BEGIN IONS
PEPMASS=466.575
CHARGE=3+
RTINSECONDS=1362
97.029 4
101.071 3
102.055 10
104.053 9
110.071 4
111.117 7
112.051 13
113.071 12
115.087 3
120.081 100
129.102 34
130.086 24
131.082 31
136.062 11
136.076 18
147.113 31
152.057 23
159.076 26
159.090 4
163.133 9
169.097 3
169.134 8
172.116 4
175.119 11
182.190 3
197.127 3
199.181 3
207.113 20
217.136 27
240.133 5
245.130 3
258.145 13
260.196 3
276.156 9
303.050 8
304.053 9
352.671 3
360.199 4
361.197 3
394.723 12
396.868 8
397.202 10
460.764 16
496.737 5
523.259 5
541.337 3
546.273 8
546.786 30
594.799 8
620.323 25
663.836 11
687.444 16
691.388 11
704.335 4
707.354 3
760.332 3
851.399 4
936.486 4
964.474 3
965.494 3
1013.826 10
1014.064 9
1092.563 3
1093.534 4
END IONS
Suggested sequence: ASFGDDRIFIEK (99%)
Modified residues: none
Intensity explained: 49%
Bond coverage: 6 of 11
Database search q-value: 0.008
From protein: propionyl-CoA carboxylase (CCNA_02261, A0A0H3CA85)
Taxon: Caulobacter vibrioides
Precursor neutral mass: 1396.703 Da
Order not shown by the fragments: G4-D5, D6-I10
Fragment matches: imm E at 102.055; imm F at 120.081; y1-H2O at 129.102; y1-NH3 at 130.086; a2 at 131.082; y1 at 147.113; b2 at 159.076; y2-H2O at 258.145; y2 at 276.156; y7++ at 460.764; y9++ at 546.786; y10++ at 620.323; y11++ at 663.836; y9 at 1092.563

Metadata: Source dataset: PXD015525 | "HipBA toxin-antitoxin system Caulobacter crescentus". The sample analysed here came from Caulobacter vibrioides NA1000. Sample conditions: strain: NA1000; material: cells; genotype: wild type; time: exponential phase; medium: PYE; extract: SCX fraction, IMAC phosphopeptide enrichment. The digesting enzyme was trypsin. Fragmentation was carried out by HCD, with Q Exactive as the instrument.